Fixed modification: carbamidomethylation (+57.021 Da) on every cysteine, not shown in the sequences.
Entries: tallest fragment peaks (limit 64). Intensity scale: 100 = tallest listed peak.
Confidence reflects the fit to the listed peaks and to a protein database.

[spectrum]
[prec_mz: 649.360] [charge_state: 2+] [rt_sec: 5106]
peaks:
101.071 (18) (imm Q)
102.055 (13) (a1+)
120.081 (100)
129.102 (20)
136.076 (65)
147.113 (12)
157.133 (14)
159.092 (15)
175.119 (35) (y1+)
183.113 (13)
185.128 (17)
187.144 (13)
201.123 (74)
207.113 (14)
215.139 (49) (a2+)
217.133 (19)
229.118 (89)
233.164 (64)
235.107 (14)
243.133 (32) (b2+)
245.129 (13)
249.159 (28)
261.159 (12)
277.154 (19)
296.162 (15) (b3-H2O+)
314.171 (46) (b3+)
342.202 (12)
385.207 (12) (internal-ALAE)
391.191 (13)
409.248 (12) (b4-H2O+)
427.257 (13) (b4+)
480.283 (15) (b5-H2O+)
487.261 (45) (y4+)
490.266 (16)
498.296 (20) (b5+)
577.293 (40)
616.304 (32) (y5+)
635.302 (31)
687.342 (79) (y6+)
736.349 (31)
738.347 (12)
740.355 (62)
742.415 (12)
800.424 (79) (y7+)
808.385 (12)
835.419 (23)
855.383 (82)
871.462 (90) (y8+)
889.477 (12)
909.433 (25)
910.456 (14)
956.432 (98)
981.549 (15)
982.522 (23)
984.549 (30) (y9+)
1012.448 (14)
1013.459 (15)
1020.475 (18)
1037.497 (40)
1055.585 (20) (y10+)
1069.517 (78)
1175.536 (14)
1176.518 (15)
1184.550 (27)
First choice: ELALALAEPQSR - 99%
Modifications: none; Monoisotopic mass: 1296.7038 Da; Intensity explained: 32%; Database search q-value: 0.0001; Order not shown by the fragments: E1-L2, P9-S11
Likely also present: LDLTDYSVTDR (2+), giving 229.12 (b2+); 342.20 (b3+); 391.19 (y3+); 577.29 (y5+); 740.36 (y6+); 855.38 (y7+); 956.43 (y8+); 1069.52 (y9+); 1184.55 (y10+)

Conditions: Digestion protease: trypsin. Instrument and fragmentation method: Orbitrap Exploris 480, HCD.